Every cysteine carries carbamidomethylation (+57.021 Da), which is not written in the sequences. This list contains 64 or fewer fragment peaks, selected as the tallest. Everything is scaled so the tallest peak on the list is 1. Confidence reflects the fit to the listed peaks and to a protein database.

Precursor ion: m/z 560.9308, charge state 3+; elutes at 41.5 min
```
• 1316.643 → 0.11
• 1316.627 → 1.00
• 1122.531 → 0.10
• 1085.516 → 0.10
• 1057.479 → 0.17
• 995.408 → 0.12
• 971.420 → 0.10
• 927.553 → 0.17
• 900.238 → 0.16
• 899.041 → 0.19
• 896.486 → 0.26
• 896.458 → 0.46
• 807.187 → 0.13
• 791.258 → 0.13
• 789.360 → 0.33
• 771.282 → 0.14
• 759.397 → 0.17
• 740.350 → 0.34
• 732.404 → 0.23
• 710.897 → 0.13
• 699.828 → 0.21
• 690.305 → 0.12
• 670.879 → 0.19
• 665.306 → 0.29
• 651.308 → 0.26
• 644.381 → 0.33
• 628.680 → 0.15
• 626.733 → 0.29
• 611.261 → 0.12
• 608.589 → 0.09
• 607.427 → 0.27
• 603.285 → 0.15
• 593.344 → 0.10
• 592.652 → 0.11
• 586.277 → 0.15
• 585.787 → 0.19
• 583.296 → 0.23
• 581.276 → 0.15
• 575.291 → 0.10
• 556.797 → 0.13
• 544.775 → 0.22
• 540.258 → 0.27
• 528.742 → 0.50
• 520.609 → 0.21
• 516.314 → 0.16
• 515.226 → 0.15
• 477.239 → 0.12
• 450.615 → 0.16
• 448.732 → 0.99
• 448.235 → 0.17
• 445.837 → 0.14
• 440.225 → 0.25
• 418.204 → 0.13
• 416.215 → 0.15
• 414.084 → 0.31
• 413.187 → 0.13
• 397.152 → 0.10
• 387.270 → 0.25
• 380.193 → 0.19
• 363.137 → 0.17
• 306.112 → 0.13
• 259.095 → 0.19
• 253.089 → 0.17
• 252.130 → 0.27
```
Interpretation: NSYFICHDQEVIR
Confidence in the match: very strong, 99%
Mods: only the fixed ones
Share of listed intensity explained: 26%
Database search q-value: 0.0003
Measured neutral mass: 1679.771 Da
Residues whose order the peaks leave open: N1-S2, F4-I5, V11-R13
Peaks accounted for: y(3) (387.270); y(4) (516.314); y(5) (644.381); y(6) (759.397); y(7) (896.458); y(7)^2 (448.732); y(8)^2 (528.742); y(10) (1316.643); y(11)^2 (740.350); y(7)-NH3^2 (440.225)

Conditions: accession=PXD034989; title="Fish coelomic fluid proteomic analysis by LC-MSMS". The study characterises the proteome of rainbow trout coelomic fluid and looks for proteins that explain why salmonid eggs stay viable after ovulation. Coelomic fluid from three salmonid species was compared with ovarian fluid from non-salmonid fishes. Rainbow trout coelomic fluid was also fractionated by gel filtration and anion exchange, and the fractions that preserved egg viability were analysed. Proteins were proteolysed with trypsin. Instrument of acquisition: timsTOF Pro.